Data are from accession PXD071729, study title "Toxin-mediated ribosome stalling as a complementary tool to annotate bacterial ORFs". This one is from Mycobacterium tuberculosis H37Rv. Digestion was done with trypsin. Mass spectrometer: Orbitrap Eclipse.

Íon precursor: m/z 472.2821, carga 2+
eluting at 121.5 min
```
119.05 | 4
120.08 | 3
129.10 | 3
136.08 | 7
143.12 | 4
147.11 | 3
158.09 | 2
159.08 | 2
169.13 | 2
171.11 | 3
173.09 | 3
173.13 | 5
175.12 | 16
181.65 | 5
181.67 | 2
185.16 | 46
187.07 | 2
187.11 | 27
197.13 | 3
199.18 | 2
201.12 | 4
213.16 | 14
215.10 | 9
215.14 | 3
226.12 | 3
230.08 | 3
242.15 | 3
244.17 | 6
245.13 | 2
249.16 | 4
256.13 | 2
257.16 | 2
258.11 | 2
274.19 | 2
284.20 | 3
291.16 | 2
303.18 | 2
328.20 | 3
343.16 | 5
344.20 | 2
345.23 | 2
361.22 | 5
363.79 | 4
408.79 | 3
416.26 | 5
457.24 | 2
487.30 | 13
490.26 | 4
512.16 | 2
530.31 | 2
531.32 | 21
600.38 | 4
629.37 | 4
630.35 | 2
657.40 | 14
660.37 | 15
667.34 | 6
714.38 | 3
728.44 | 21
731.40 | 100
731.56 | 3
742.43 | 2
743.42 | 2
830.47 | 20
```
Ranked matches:
- IVAEGLSVR | 99%
Mods: none
Elemental formula: C41H74N12O13
Monoisotopic mass: 942.5498 Da
Mass error: -0.2 ppm
Intensity explained: 63%
Bond coverage: 7 of 8
Source protein: Probable chromosome-partitioning protein ParB (parB, P9WIJ9)
Residues whose order the peaks leave open: G5-L6
Annotated peaks: 731.40 is y7+ | 185.16 is a2+ | 187.11 is internal-SV | 531.32 is y5+ | 830.47 is y8+ | 175.12 is y1+ | 660.37 is y6+ | 213.16 is b2+ | 361.22 is y3+ | 173.13 is internal-LS-CO | 201.12 is internal-LS | 143.12 is internal-VA-CO | 284.20 is b3+ | 171.11 is internal-VA | 714.38 is y7-NH3+ | 158.09 is y1-NH3+ | 274.19 is y2+ | 344.20 is y3-NH3+ | 258.11 is internal-AEG | 257.16 is y2-NH3+ | 187.07 is internal-EG | 159.08 is internal-EG-CO
Probably mixed in: DVAGLAAAVR [z=2] - 215.10 is b2+ | 343.16 is b4+ | 345.23 is y3+ | 416.26 is y4+ | 487.30 is y5+ | 600.38 is y6+ | 657.40 is y7+ | 728.44 is y8+